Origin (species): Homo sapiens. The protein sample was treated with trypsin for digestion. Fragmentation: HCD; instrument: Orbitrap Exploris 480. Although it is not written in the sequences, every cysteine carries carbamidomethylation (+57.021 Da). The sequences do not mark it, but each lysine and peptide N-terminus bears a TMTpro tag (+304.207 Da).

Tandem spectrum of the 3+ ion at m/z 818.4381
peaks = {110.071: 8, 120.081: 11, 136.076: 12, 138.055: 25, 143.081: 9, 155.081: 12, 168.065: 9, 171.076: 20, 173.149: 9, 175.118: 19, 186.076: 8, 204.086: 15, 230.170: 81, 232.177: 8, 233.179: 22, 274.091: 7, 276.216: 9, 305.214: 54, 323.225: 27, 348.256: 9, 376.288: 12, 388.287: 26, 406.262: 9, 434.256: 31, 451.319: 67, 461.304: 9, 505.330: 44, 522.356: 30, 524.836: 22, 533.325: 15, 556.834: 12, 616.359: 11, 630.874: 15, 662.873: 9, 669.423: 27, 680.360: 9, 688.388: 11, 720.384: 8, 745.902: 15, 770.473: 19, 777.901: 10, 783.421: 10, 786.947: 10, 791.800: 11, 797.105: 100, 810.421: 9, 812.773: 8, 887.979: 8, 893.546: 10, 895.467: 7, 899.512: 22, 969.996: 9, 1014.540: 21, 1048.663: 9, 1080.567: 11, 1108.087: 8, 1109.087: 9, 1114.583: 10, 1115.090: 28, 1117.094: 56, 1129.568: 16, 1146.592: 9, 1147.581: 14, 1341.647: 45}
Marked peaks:
* 451.32 = y1
* 522.36 = y2
* 669.42 = y3
* 770.47 = y4
* 899.51 = y5
* 1014.54 = y6
* 1129.57 = y7
* 1341.65 = y9
* 434.26 = b1
* 533.33 = b2
* 680.36 = b3
* 556.83 = b4(2+)
* 662.87 = b6(2+)
* 720.38 = b7(2+)
* 777.90 = b8(2+)
* 616.36 = b3-CH4SO
* 1048.66 = b4-CH4SO
* 406.26 = a1
* 505.33 = a2
* 797.11 = parent-CH4SO(3+)
* 120.08 = immonium F
* 305.21 = intact tag
Potential peptides:
* EVM(ox)KPDDDETFAK	99%
Neutral mass: 2452.292 Da